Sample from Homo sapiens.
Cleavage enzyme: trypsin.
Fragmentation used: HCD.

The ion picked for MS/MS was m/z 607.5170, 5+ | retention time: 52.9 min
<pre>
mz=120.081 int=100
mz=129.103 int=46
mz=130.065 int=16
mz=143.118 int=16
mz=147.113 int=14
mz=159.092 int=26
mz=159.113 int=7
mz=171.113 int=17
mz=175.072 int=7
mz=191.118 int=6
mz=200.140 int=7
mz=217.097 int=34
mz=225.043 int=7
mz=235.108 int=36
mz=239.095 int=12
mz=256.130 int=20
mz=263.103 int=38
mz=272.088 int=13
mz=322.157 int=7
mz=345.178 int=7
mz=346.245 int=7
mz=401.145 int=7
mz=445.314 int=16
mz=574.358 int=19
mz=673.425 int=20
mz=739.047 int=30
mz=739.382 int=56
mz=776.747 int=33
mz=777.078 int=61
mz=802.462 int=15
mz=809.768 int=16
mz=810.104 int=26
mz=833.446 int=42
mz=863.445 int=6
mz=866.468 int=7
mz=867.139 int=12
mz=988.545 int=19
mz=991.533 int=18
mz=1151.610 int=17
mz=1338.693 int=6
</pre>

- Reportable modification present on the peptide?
  No, nothing to report.

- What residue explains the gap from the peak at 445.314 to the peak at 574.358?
  Difference 129.044, in line with glutamate (E) (residue mass 129.043).

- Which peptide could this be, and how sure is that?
  1. FDSSVAVLGSRGFTSGKWYWEVEVAKK - 0.99

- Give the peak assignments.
  120.081 -> imm F, 129.103 -> y1-H2O, 143.118 -> internal-VA-CO, 147.113 -> y1, 159.092 -> imm W, 171.113 -> internal-VA, 175.072 -> internal-SS, 200.140 -> internal-AK, 235.108 -> a2, 263.103 -> b2, 345.178 -> internal-SSVA, 346.245 -> y3, 445.314 -> y4, 574.358 -> y5, 673.425 -> y6, 739.047 -> y19^3, 739.382 -> y19^3 iso1, 776.747 -> y20^3, 777.078 -> y20^3 iso1, 802.462 -> y7, 809.768 -> y21^3, 810.104 -> y21^3 iso1, 833.446 -> y22^3, 866.468 -> y23^3, 988.545 -> y8, 1151.610 -> y9

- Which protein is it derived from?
  E3 ubiquitin-protein ligase TRIM69 (TRIM69, Q86WT6), residues 361 to 387.